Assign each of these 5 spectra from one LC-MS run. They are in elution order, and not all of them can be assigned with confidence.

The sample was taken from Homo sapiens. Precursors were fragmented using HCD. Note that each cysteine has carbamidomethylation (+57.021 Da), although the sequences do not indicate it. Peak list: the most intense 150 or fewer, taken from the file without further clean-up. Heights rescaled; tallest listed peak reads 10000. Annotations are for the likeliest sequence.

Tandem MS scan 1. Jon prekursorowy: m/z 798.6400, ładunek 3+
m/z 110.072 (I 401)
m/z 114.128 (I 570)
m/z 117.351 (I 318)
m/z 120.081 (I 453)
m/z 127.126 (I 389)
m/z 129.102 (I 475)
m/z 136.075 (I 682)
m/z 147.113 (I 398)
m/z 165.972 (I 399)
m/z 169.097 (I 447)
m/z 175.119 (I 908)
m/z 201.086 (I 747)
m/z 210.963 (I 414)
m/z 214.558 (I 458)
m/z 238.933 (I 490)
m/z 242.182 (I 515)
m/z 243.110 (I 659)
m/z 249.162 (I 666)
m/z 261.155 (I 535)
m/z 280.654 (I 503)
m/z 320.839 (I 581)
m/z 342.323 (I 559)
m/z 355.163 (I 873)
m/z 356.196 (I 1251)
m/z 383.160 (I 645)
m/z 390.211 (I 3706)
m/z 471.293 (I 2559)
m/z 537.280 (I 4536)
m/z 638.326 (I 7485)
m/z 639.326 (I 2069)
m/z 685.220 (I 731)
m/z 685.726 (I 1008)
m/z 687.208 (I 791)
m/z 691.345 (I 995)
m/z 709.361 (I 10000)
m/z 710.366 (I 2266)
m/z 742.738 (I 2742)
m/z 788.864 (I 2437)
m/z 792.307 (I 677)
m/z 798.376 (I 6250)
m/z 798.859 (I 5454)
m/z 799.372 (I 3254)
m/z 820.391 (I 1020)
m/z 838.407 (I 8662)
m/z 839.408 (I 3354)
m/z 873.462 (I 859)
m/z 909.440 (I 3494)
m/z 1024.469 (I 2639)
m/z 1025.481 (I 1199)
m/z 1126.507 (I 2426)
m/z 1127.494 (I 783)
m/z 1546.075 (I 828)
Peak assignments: y(1) +R at 175.119 | y(3) +SQ at 390.211 | y(4) +F at 537.280 | y(5) +T at 638.326 | y(6) +A at 709.361 | y(7) +E at 838.407 | y(8) +A at 909.440 | y(9) +D at 1024.469 | b(12)^2+ at 685.726 | y(6)-H2O at 691.345 | y(7)-H2O at 820.391 | PA internal at 169.097 | AE internal at 201.086 | ADPA internal at 355.163 | imm. H at 110.072 | imm. F at 120.081 | y(5) 13C at 639.326 | y(6) 13C at 710.366 | y(7) 13C at 839.408 | y(9) 13C at 1025.481
Best candidate: [Acetyl]-CSPDGCHADPACDAEATFSQR
Conf.: 0.90
Calculated mass: 2392.9107 Da
Mass error: -5.2 ppm
Cleavages seen: 8 of 20

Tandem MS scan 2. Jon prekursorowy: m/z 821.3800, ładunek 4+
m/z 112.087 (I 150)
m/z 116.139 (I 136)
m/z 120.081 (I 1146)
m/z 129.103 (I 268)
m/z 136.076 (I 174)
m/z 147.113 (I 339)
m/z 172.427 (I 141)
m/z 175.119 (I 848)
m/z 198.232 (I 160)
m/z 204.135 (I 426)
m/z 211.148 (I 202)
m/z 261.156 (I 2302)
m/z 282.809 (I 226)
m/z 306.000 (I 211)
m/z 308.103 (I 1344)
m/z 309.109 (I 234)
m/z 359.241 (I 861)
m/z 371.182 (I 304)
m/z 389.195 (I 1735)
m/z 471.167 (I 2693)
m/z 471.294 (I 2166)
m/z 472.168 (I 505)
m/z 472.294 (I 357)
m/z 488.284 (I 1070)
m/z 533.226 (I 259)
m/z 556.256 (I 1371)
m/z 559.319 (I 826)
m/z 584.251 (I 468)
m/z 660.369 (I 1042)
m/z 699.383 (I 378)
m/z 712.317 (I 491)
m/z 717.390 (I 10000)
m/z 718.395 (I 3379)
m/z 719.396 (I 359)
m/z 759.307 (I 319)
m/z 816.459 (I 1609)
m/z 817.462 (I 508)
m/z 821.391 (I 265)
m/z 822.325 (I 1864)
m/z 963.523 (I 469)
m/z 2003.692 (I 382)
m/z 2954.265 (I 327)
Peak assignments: y(1) +R at 175.119 | y(3) +AL at 359.241 | y(4) +E at 488.284 | y(5) +A at 559.319 | y(6) +T at 660.369 | y(7) +G at 717.390 | y(8) +V at 816.459 | y(9) +F at 963.523 | y(7)-H2O at 699.383 | imm. R-NH3 at 112.087 | imm. F at 120.081 | y(7) 13C at 718.395 | y(7) 13C2 at 719.396 | y(8) 13C at 817.462
Best candidate: [Acetyl]-GPGGKGRCFGPNICCAEELGCFVGTAEALR
Conf.: 0.90
Calculated mass: 3281.4838 Da
Mass error: +2.1 ppm
Cleavages seen: 8 of 29

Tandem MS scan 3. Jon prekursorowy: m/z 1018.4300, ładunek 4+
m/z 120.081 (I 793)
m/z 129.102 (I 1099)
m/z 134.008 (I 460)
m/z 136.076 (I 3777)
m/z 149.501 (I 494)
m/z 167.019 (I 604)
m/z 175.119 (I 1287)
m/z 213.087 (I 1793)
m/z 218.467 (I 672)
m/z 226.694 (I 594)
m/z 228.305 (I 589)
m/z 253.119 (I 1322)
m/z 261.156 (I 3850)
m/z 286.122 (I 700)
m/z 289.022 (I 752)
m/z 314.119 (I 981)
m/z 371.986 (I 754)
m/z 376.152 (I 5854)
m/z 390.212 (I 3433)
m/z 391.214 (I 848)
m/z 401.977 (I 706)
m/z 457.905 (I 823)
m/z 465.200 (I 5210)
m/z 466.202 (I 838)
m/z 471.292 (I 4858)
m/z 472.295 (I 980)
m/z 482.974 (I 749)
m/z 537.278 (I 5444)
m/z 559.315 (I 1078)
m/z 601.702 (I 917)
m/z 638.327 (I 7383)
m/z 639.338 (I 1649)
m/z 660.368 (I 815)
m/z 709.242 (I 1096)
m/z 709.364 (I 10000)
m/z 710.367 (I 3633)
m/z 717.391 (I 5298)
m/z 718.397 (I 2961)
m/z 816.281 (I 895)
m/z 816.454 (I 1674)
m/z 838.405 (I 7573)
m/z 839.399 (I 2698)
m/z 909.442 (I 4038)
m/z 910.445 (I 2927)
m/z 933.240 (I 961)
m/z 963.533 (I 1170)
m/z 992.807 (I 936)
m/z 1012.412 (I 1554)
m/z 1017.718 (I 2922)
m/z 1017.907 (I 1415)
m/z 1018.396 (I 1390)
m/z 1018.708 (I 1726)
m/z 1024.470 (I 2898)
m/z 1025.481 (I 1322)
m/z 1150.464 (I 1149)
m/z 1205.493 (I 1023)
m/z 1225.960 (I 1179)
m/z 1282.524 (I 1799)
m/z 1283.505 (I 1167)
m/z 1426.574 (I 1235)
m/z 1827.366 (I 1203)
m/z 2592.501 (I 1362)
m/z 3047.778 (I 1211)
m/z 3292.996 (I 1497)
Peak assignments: y(1) +R at 175.119 | y(3) +SQ at 390.212 | y(4) +F at 537.278 | y(5) +T at 638.327 | y(6) +A at 709.364 | y(7) +E at 838.405 | y(8) +A at 909.442 | y(9) +D at 1024.470 | b(5)-NH3^2+ at 286.122 | PD internal at 213.087 | imm. F at 120.081 | y(3) 13C at 391.214 | y(6) 13C at 710.367 | y(8) 13C at 910.445 | y(9) 13C at 1025.481
Best candidate: [Carbamyl]-QKACGSGGRCAVLGLCCSPDGCHADPACDAEATFSQR at M+1
Conf.: 0.60

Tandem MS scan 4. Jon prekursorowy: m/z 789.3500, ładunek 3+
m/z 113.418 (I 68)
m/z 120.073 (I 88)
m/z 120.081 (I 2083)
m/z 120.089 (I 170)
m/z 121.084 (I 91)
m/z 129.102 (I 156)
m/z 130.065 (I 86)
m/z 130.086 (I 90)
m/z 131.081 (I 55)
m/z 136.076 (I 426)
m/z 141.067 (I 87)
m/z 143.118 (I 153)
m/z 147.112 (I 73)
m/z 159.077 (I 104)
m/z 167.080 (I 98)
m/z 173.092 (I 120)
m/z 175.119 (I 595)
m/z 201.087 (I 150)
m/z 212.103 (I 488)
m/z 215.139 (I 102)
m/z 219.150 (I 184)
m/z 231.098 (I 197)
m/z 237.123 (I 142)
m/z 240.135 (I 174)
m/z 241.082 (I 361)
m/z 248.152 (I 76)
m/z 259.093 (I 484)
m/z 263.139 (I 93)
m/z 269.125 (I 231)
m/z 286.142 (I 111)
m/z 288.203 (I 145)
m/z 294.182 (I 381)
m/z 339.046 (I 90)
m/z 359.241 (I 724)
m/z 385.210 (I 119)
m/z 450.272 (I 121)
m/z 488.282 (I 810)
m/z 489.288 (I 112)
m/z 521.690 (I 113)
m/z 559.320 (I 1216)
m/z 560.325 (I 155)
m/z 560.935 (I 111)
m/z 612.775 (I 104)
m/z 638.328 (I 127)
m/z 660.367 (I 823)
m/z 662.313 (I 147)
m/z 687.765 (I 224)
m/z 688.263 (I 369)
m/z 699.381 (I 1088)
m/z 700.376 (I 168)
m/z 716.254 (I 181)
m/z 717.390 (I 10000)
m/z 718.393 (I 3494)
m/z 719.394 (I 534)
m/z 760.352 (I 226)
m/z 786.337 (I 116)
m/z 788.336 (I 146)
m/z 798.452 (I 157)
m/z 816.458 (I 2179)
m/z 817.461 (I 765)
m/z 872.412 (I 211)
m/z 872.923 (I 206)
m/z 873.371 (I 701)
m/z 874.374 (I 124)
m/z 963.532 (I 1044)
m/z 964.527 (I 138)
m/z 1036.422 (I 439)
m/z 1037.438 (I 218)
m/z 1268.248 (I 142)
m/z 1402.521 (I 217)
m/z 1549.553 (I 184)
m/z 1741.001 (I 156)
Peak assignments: y(1) +R at 175.119 | y(2) +L at 288.203 | y(3) +A at 359.241 | y(4) +E at 488.282 | y(5) +A at 559.320 | y(6) +T at 660.367 | y(7) +G at 717.390 | y(8) +V at 816.458 | y(9) +F at 963.532 | y(7)-H2O at 699.381 | y(8)-H2O at 798.452 | y(12)-H2O^2+ at 638.328 | GT-CO internal at 131.081 | GT-H2O internal at 141.067 | GT internal at 159.077 | TA internal at 173.092 | AE internal at 201.087 | PN internal at 212.103 | EE-CO internal at 231.098 | EE-H2O internal at 241.082 | EE internal at 259.093 | AEAL internal at 385.210 | imm. F at 120.081 | imm. F 13C at 121.084 | y(4) 13C at 489.288 | y(5) 13C at 560.325 | y(7) 13C at 718.393 | y(7) 13C2 at 719.394 | y(8) 13C at 817.461 | y(9) 13C at 964.527
Best candidate: [Acetyl]-GPNICCAEELGCFVGTAEALR
Conf.: 0.90
Calculated mass: 2365.0501 Da
Mass error: -9.3 ppm
Cleavages seen: 9 of 20

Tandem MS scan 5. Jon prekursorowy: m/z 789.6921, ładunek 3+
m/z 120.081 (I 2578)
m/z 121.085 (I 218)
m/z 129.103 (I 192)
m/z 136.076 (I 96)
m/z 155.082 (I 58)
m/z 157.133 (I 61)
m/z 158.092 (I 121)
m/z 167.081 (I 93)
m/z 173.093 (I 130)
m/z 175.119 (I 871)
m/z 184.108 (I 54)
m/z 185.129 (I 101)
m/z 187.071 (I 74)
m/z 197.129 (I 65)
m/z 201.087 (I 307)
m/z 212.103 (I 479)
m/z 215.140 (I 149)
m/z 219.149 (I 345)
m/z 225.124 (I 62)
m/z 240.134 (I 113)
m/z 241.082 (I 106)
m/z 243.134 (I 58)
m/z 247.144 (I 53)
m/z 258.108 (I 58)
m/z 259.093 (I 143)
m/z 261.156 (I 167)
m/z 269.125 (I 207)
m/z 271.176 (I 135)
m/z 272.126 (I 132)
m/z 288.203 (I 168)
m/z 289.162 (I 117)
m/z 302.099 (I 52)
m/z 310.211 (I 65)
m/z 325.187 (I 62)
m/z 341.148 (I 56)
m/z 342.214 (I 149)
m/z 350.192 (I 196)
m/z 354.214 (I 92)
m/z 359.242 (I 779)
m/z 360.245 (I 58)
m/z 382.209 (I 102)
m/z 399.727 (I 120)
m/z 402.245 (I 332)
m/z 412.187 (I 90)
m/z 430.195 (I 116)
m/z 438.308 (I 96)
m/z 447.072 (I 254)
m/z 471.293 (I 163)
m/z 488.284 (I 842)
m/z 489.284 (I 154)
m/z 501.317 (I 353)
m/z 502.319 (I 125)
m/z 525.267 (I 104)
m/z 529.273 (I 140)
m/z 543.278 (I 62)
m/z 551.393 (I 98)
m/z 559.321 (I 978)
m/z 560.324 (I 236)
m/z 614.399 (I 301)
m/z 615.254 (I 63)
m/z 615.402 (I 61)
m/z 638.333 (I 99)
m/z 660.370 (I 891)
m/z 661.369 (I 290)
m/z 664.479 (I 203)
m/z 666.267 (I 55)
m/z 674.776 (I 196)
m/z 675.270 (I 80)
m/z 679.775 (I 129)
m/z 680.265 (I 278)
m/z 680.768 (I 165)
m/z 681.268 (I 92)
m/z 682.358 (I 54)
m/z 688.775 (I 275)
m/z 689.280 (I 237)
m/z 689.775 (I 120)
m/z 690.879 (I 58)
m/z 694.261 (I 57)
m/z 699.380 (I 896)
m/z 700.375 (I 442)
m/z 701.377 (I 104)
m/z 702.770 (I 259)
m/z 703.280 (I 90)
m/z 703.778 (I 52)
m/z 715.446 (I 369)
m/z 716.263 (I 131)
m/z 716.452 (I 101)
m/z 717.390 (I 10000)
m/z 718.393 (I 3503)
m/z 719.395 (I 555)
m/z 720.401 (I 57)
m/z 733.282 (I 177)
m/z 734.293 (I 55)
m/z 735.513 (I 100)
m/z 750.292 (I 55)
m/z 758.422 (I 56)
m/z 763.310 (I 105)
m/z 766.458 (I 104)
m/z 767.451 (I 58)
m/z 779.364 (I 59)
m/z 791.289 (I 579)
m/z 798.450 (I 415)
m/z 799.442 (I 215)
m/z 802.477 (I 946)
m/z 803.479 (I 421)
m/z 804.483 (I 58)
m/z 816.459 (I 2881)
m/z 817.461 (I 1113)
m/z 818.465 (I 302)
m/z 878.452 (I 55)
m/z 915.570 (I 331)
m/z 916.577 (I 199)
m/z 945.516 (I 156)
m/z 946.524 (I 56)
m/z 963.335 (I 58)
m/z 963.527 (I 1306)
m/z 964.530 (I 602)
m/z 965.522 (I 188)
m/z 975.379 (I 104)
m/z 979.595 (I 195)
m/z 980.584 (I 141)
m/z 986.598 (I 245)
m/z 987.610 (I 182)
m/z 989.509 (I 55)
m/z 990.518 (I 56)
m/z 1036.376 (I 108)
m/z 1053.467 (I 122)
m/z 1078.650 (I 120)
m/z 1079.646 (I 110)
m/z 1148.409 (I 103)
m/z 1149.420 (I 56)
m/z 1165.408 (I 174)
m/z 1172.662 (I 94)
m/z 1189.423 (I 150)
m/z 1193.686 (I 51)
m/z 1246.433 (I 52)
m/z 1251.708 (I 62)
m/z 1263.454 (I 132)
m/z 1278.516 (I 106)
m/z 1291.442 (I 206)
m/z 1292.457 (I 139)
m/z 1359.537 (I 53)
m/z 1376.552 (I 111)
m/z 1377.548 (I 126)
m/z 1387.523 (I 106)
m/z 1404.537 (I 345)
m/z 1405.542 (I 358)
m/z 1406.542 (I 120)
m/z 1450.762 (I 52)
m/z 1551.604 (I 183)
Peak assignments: y(1) +R at 175.119 | y(2) +L at 288.203 | y(3) +A at 359.242 | y(4) +E at 488.284 | y(5) +A at 559.321 | y(6) +T at 660.370 | y(7) +G at 717.390 | y(8) +V at 816.459 | y(9) +F at 963.527 | b(12) at 1404.537 | b(13) +F at 1551.604 | y(1)-NH3 at 158.092 | y(2)-NH3 at 271.176 | y(3)-NH3 at 342.214 | y(7)-H2O at 699.380 | y(7)-H2O^2+ at 350.192 | y(8)-H2O at 798.450 | y(8)-H2O^2+ at 399.727 | y(9)-H2O at 945.516 | y(12)-H2O^2+ at 638.333 | TA-H2O internal at 155.082 | AL-CO internal at 157.133 | TA internal at 173.093 | PN-CO internal at 184.108 | AL internal at 185.129 | AE internal at 201.087 | PN internal at 212.103 | EL-CO internal at 215.140 | FV-CO internal at 219.149 | EL-H2O internal at 225.124 | EE-H2O internal at 241.082 | EL internal at 243.134 | FV internal at 247.144 | EE internal at 259.093 | AEA internal at 272.126 | PNI internal at 325.187 | imm. F at 120.081 | imm. F 13C at 121.085 | y(3) 13C at 360.245 | y(4) 13C at 489.284 | y(5) 13C at 560.324 | y(6) 13C at 661.369 | y(7) 13C at 718.393 | y(7) 13C2 at 719.395 | y(7) 13C3 at 720.401 | y(8) 13C at 817.461 | y(8) 13C2 at 818.465 | y(9)-H2O 13C at 946.524 | y(9) 13C at 964.530 | b(12) 13C at 1405.542 | b(12) 13C2 at 1406.542
Best candidate: [Carbamyl]-GPNICCAEELGCFVGTAEALR
Conf.: 0.90
Calculated mass: 2366.0453 Da
Mass error: +3.9 ppm
Cleavages seen: 9 of 20